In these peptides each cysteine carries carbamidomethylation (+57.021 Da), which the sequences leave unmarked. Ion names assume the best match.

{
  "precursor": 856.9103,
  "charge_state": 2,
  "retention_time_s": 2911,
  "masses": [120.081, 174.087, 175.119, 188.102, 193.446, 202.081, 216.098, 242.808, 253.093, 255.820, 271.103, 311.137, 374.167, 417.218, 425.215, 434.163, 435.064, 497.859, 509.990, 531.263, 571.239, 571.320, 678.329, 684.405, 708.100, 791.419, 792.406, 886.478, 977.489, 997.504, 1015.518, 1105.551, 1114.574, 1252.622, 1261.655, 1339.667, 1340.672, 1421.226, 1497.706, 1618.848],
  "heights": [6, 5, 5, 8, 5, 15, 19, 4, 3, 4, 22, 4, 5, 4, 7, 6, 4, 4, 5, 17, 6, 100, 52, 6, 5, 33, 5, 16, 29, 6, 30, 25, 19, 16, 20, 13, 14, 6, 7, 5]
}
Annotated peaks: 120.081 is immonium F, 175.119 is y1, 188.102 is a2, 216.098 is b2, 374.167 is b4, 417.218 is y3, 531.263 is y4, 678.329 is y5, 791.419 is y6, 977.489 is y7, 1105.551 is y8, 1252.622 is y9, 1339.667 is y10, 1340.672 is y10 13C, 1497.706 is y12
Interpretation: NTGTSFQWIFNNQR
P(correct): 0.99
Monoisotopic mass: 1711.8067 Da; Mass error: -0.4 ppm; Explained intensity: 45%; Bond coverage: 10 of 13; Protein: Cell adhesion molecule CEACAM21 (CEACAM21, Q3KPI0); Position in protein: 170-183; Precursor neutral mass: 1711.806 Da

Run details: The sample comes from Homo sapiens. Precursors were fragmented using HCD.